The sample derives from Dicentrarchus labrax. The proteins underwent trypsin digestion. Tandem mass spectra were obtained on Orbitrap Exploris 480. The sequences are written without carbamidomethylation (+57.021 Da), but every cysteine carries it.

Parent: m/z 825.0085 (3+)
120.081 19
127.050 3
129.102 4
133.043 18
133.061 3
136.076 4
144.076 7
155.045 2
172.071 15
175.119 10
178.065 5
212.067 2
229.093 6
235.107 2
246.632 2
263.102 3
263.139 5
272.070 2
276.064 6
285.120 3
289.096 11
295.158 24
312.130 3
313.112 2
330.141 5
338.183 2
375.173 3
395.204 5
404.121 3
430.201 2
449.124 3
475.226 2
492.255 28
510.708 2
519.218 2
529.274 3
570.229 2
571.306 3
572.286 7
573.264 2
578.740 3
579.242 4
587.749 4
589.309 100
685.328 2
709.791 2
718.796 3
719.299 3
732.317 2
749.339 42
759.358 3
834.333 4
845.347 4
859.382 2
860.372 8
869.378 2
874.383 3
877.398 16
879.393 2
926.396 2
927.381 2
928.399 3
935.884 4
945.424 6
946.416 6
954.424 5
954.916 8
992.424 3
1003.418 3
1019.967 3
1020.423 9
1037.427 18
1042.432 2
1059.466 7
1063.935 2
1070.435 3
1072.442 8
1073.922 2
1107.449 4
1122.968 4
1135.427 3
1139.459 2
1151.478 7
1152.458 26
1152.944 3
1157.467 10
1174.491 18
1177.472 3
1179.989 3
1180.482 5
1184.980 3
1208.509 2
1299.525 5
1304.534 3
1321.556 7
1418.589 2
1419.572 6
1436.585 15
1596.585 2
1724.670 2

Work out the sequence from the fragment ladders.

The 3+ precursor ion, m/z 825.0085, has neutral mass 2472.004 Da.

y-ion series, C-terminus onward, starting at 19.018 (water plus a proton):
y1 175.119: +156.101 = R
y2 338.183: +163.064 = Y
y3 395.204: +57.021 = G
y4 492.255: +97.051 = P
y5 589.309: +97.054 = P
y6 749.339: +160.030 = C(+57.02)
y7 877.398: +128.059 = Q
y8 1037.427: +160.029 = C(+57.02)
y9 1152.458: +115.031 = D
y10 1299.525: +147.067 = F
MH+ exceeds the last y ion by 1173.49, corresponding to a stretch that the mass alone does not identify

b-ion series, N-terminus onward, starting at 1.007 (a proton):
b2 172.071: +171.064 = possibly G + N (order not shown)
b3 229.093: +57.022 = G
b4 330.141: +101.048 = T
b ion 759.358: +429.217 = a stretch that the mass alone does not identify
b ion 874.383: +115.025 = D
b ion 945.424: +71.041 = A
b ion 1059.466: +114.042 = N
b ion 1174.491: +115.025 = D
b ion 1321.556: +147.065 = F
b ion 1436.585: +115.029 = D
b ion 1724.670: +288.085 = possibly C(+57.02) + Q (order not shown)

Sequence with mass gaps: (171.064 Da)GT(429.217 Da)DANDFDCQCPPGYR.

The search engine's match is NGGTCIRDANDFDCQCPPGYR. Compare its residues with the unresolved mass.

171.064: NG, 171.064 by calculation
429.217: C[+57.0215]IR, 429.216 by calculation
Calculated mass 2472.001 Da; observed 2472.004 Da.

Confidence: 99%
Fragment ions:
y1 175.119
y2 338.183
y3 395.204
y4 492.255
y4 2+ 246.632
y5 589.309
y5 2+ 295.158
y6 749.339
y6 2+ 375.173
y7 877.398
y8 1037.427
y8 2+ 519.218
y9 1152.458
y10 1299.525
y15 2+ 935.884
y16 2+ 992.424
y17 2+ 1072.442
y18 2+ 1122.968
y19 2+ 1151.478
y20 2+ 1179.989
b2 172.071
b3 229.093
b4 330.141
b7 759.358
b8 874.383
b9 945.424
b10 1059.466
b11 1174.491
b11 2+ 587.749
b12 1321.556
b13 1436.585
b13 2+ 718.796
b15 1724.670
y4-NH3 475.226
y5-NH3 572.286
y6-NH3 732.317
y7-NH3 860.372
y8-NH3 2+ 510.708
y9-NH3 1135.427
y17-NH3 2+ 1063.935
b2-NH3 155.045
b3-NH3 212.067
b4-H2O 312.130
b4-NH3 313.112
b9-NH3 928.399
b10-NH3 1042.432
b11-NH3 1157.467
b11-H2O 2+ 578.740
b12-NH3 1304.534
b13-H2O 2+ 709.791
a2 144.076
internal DF-CO 235.107
internal DF 263.102
internal DC 276.064
internal CQ 289.096
internal DCQ 404.121
internal CQC 449.124
immonium F 120.081
immonium C(cam) 133.043
immonium Y 136.076
b11-H2O 2+ iso1 579.242
b13 2+ iso1 719.299
y20 2+ iso1 1180.482